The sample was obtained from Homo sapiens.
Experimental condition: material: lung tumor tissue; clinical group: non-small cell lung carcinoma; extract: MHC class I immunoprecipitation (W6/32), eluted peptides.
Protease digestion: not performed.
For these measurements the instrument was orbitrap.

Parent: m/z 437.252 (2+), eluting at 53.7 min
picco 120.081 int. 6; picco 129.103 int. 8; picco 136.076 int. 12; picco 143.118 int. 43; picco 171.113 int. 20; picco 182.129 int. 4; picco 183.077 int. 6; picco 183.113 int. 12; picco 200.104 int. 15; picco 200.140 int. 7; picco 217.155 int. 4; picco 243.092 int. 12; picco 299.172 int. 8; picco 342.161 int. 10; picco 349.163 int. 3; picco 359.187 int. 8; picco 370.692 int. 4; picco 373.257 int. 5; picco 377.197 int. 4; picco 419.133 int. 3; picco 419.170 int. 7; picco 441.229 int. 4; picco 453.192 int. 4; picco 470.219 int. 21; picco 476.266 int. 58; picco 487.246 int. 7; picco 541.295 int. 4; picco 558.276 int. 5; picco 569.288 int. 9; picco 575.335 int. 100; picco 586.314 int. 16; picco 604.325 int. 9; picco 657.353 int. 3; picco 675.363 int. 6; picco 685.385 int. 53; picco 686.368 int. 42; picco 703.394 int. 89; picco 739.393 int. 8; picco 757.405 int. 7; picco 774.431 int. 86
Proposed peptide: VAQVCRVV (confidence 0.99)
Modified residues: none; Cleavages seen: 6 of 7; Protein match: Pulmonary surfactant-associated protein B (SFTPB, P07988); Location: 231-238; Organism: Homo sapiens; Order taken from the database: none
Interpreted peaks: 217.155 is y(2), 373.257 is y(3), 476.266 is y(4), 575.335 is y(5), 703.394 is y(6), 774.431 is y(7), 171.113 is b(2), 299.172 is b(3), 657.353 is b(6), 686.368 is y(6)-NH3, 757.405 is y(7)-NH3, 739.393 is b(7)-NH3, 143.118 is a(2), 200.104 is internal AQ, 359.187 is internal VCR, 487.246 is internal QVCR